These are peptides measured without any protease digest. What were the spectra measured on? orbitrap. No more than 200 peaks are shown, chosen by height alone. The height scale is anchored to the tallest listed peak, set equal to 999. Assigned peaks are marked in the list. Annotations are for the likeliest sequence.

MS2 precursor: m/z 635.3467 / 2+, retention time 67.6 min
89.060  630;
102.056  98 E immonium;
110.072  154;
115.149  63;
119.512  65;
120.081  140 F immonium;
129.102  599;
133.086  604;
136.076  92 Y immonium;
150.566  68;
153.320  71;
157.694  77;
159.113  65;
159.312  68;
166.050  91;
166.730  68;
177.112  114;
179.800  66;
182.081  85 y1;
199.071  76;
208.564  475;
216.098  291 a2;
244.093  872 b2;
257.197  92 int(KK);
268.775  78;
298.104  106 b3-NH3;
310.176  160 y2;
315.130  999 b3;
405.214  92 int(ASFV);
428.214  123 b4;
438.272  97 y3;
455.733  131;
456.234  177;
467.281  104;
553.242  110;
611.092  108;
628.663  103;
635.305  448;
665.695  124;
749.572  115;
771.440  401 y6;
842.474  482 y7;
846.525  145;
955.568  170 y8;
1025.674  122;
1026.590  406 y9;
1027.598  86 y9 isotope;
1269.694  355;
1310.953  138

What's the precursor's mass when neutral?
M = (m/z − 1.00728) × 2 = 1268.679 Da.

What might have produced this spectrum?
  NEAIASFVKKY, 0.99

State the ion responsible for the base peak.
m/z 315.130 represents b3, namely the first 3 residues (NEA), charge 1+.

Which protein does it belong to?
Pulmonary surfactant-associated protein A1 (SFTPA1, Q8IWL2), residues 171 to 181 (other genes whose proteins hold it: 1).

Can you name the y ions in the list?
y1, y2, y3, y6, y7, y8 and y9.

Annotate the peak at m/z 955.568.
Ion: y8. m/z: 955.568. Corresponds to the last 8 residues (IASFVKKY), charge 1+.